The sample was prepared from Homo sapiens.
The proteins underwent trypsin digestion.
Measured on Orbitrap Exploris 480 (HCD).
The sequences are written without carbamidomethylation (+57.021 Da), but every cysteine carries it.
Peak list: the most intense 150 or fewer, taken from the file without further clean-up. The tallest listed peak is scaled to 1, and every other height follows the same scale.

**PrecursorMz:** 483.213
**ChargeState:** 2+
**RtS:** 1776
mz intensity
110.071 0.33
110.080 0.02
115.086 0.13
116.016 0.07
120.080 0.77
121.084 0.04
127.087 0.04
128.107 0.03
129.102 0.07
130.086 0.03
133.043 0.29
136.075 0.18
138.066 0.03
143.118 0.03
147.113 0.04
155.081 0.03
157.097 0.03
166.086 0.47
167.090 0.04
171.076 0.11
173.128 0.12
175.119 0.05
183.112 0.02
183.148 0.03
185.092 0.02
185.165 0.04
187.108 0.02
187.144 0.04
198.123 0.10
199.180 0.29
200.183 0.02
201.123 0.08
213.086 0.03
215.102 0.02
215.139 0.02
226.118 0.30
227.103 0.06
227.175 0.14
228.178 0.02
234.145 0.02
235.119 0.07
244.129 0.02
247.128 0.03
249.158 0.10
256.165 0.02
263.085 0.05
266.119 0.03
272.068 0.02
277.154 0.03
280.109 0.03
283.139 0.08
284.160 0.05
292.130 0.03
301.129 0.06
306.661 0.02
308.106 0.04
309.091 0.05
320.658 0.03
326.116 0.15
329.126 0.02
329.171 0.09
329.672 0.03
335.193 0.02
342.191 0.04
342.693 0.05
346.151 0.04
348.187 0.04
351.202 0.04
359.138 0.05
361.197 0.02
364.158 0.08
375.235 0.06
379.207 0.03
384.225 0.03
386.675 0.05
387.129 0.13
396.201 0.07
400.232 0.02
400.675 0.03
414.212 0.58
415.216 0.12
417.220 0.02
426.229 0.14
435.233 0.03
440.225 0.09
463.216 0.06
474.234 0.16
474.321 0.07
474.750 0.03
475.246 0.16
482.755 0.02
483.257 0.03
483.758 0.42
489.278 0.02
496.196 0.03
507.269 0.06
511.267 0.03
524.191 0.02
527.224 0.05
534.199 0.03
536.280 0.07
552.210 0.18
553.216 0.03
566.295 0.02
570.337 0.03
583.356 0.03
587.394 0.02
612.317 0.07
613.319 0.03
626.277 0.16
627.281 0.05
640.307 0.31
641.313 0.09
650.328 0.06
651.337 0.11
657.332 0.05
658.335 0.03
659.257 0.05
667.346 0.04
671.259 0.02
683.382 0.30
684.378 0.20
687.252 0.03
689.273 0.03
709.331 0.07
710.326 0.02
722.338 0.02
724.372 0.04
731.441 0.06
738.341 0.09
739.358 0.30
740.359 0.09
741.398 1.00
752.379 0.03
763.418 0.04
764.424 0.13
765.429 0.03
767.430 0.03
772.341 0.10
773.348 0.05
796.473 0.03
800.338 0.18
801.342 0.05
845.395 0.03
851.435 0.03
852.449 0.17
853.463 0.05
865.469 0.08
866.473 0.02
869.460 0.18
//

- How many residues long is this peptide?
  Its length is 7 residues.

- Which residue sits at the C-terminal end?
  Phenylalanine (F)

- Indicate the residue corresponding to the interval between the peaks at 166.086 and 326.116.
  For a gap of 160.030, the match is cysteine (C) with carbamidomethylation, with residue mass 160.031.

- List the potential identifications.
  1. LYHPECF, probability 85%
2. something else, probability 15%

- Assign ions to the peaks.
  110.071 (imm H) | 120.080 (imm F) | 121.084 (imm F 13C) | 133.043 (imm C(cam)) | 136.075 (imm Y) | 166.086 (y1) | 167.090 (y1 13C) | 247.128 (b4-H2O²⁺) | 249.158 (a2) | 277.154 (b2) | 308.106 (y2-H2O) | 320.658 (b5²⁺) | 326.116 (y2) | 346.151 (internal HPE-H2O) | 364.158 (internal HPE) | 387.129 (internal PEC) | 396.201 (b3-H2O) | 400.675 (b6²⁺) | 414.212 (b3) | 415.216 (b3 13C) | 511.267 (b4) | 524.191 (internal HPEC) | 527.224 (internal YHPE) | 534.199 (y4-H2O) | 552.210 (y4) | 553.216 (y4 13C) | 612.317 (a5) | 613.319 (a5 13C) | 640.307 (b5) | 641.313 (b5 13C) | 671.259 (y5-H2O) | 689.273 (y5) | 772.341 (a6) | 773.348 (a6 13C) | 800.338 (b6) | 801.342 (b6 13C)

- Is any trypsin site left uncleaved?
  Missed cleavages: none.

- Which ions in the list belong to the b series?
  b2, b3, b4, b5 and b6.